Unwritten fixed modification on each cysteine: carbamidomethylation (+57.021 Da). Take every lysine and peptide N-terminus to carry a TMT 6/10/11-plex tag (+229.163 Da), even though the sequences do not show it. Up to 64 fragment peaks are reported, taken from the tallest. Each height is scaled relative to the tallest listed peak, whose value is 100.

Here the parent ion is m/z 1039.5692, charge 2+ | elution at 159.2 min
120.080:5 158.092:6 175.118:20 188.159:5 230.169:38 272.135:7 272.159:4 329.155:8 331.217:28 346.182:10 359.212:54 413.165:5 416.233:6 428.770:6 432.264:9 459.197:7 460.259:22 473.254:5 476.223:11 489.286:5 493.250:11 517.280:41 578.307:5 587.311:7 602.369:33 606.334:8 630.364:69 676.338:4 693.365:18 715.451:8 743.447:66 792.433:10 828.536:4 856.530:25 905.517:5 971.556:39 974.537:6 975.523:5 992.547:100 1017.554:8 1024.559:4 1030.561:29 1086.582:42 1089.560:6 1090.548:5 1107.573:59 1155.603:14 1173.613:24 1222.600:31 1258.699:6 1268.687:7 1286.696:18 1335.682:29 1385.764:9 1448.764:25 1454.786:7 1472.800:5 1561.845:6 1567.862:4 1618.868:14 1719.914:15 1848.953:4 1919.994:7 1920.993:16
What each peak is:
y9	992.547
b4	630.364
b5	743.447
y10	1107.573
b1	359.212
b8	1086.582
b3	517.280
b7	971.556
cleaved tag	230.169
a4	602.369
y11	1222.600
precursor-H2O²⁺	1030.561
y12	1335.682
a1	331.217
b6	856.530
y13	1448.764
b9	1173.613
b2	460.259
y1	175.118
b10	1286.696
y6	693.365
y16	1719.914
y15	1618.868
b9-H2O	1155.603
y4	493.250
y4-NH3	476.223
y7	792.433
y3	346.182
b11	1385.764
a2	432.264
y5	606.334
y3-NH3	329.155
a5	715.451
b12-H2O	1454.786
y2-NH3	272.135
b10-H2O	1268.687
y9-H2O	974.537
y14	1561.845
y1-NH3	158.092
y10-H2O	1089.560
a10	1258.699
y8	905.517
immonium F	120.080
a3	489.286
y10-NH3	1090.548
b12	1472.800
y9-NH3	975.523
a6	828.536
internal-TGL	272.159
y6-NH3	676.338
b13-H2O	1567.862
Hits: {"ETGLLLDDSLVSLFGNR": 0.99}
PTMs: only the fixed ones; Formula: C89[13C]4H153N22[15N]O30; Precursor mass error: -1.0 ppm; Bond coverage: 15 of 16; Protein: Peroxiredoxin-5 (A0ABI7YRC6); Location: 106-122; Organism: Felis catus; Neutral mass: 2077.124 Da

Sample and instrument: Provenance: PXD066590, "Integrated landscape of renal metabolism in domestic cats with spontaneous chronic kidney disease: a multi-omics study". The sample comes from Felis catus. Experimental condition: material: kidney cortex. The proteins underwent trypsin digestion. The measurements were made on Orbitrap Fusion Lumos.